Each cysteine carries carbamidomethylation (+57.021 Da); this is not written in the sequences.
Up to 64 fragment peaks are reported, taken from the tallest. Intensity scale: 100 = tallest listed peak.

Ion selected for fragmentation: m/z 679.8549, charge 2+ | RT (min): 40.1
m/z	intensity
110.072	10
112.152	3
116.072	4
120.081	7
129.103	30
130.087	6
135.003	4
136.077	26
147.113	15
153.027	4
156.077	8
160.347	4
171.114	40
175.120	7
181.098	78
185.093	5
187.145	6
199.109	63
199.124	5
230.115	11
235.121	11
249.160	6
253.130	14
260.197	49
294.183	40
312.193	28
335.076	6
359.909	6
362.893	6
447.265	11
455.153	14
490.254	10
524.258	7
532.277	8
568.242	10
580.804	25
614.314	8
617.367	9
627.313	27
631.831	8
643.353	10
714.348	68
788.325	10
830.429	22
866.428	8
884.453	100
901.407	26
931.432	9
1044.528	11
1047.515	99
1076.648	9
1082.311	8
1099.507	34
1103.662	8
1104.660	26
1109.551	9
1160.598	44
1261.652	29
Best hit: PTLYGISHDDLK
Estimated probability: 99%
Other contenders: none
Calculated mass: 1357.6878 Da
Mass error: +5.5 ppm
Intensity explained: 74%
Species: Homo sapiens
Neutral mass: 1357.695 Da
Residues the ladder does not order: none
Assigned peaks: y1 +K at 147.113 | y2 +L at 260.197 | y4 +DD at 490.254 | y5 +H at 627.313 | y6 +S at 714.348 | y8 +GI at 884.453 | y9 +Y at 1047.515 | y9 2+ at 524.258 | y10 +L at 1160.598 | y10 2+ at 580.804 | y11 +T at 1261.652 | b2 +PT at 199.109 | b3 +L at 312.193 | b5 +YG at 532.277 | b10 at 1099.507 | y1-H2O at 129.103 | y1-NH3 at 130.087 | b2-H2O at 181.098 | b3-H2O at 294.183 | a2 at 171.114 | int. LYGI at 447.265 | int. SHDD at 455.153 | immonium H at 110.072 | immonium Y at 136.077

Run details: Sample organism: Homo sapiens. The technique used to fragment the peptides was HCD.